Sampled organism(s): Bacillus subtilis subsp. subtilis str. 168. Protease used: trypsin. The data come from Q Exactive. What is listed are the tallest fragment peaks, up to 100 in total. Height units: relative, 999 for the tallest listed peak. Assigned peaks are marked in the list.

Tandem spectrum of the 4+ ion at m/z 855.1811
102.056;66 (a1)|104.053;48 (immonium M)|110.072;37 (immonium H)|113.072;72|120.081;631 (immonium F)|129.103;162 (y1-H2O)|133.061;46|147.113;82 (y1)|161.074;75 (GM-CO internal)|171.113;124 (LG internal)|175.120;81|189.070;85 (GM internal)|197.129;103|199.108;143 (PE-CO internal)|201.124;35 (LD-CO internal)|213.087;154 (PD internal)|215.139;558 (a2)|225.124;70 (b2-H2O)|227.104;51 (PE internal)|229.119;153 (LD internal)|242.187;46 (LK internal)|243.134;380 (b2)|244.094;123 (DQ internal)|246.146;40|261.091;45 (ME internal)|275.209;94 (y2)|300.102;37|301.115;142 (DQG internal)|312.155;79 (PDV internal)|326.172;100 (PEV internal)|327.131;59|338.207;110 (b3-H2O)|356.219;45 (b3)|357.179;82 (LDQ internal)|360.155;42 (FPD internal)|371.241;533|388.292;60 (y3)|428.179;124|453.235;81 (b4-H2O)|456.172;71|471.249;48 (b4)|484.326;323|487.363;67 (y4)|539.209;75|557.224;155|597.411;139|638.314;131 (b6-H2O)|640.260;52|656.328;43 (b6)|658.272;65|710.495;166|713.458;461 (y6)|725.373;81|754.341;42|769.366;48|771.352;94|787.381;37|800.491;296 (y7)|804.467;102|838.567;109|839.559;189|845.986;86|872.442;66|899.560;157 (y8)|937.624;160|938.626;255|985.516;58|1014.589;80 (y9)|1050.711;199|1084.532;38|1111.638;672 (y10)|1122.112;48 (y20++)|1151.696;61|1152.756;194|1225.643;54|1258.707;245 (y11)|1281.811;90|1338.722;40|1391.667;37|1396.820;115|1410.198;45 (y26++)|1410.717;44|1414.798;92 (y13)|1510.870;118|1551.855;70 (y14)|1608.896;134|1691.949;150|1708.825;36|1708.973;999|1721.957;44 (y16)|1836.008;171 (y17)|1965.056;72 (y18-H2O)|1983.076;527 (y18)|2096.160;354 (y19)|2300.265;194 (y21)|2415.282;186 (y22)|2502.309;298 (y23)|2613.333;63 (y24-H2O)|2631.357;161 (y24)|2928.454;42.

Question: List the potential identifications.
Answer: EILDQGMESDGFIFNLGHGVFPDVSPEVLKK
Confidence: very strong

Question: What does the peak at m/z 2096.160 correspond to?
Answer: m/z 2096.160 = y19; the last 19 residues (IFNLGHGVFPDVSPEVLKK), charge 1+.

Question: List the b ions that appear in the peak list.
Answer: b2, b3, b4 and b6.

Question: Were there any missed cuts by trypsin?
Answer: 1 missed, following K30.